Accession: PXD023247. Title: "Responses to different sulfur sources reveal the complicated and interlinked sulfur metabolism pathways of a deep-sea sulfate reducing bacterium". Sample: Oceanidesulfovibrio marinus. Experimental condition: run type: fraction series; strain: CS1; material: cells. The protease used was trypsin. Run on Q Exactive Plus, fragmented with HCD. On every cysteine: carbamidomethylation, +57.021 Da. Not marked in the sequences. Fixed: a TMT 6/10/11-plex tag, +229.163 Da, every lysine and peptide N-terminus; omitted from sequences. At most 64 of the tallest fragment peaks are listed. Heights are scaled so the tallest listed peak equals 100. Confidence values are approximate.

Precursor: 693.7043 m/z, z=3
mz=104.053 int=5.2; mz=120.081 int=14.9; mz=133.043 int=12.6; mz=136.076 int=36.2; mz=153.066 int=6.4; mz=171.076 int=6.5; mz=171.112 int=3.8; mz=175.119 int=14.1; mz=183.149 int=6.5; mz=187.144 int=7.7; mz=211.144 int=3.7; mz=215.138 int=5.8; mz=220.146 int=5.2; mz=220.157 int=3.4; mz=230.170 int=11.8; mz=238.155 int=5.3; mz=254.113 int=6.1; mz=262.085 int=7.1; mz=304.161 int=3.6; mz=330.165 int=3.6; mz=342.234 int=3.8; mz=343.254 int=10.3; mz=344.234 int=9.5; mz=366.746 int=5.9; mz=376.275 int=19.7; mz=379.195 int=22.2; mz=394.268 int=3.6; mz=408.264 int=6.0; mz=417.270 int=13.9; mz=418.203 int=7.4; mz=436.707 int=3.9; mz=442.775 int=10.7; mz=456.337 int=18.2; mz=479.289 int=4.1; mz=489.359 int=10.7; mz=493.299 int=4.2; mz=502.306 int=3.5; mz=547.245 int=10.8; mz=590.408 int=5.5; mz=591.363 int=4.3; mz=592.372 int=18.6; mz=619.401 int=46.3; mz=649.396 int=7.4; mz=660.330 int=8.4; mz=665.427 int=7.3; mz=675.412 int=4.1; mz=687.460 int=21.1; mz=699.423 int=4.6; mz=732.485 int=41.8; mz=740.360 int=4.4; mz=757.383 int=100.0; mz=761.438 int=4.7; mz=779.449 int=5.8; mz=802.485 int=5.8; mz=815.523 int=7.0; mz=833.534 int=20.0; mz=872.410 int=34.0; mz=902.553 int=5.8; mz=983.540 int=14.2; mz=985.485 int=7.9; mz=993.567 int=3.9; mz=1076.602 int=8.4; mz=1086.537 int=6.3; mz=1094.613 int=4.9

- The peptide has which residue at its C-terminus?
  Arginine, i.e. R.

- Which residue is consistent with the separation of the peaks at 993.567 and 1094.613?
  They sit 101.046 apart, and that matches threonine (T) (residue mass 101.048).

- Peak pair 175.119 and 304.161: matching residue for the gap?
  Taking the difference yields 129.042, in agreement with glutamate (E), residue mass 129.043.

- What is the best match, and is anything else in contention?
  LLYLTCTIDPLENER (99%)

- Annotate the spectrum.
  175.12 = y1, 304.16 = y2, 418.20 = y3, 547.25 = y4, 660.33 = y5, 757.38 = y6, 379.20 = y6++, 872.41 = y7, 436.71 = y7++, 985.49 = y8, 1086.54 = y9, 343.25 = b1, 456.34 = b2, 619.40 = b3, 732.49 = b4, 833.53 = b5, 993.57 = b6, 1094.61 = b7, 740.36 = y6-NH3, 815.52 = b5-H2O, 1076.60 = b7-H2O, 183.15 = PL-CO internal, 187.14 = LT-CO internal, 211.14 = PL internal, 215.14 = LT internal, 262.09 = TC internal, 330.17 = TID internal, 133.04 = imm(C(cam)), 136.08 = imm(Y), 230.17 = intact tag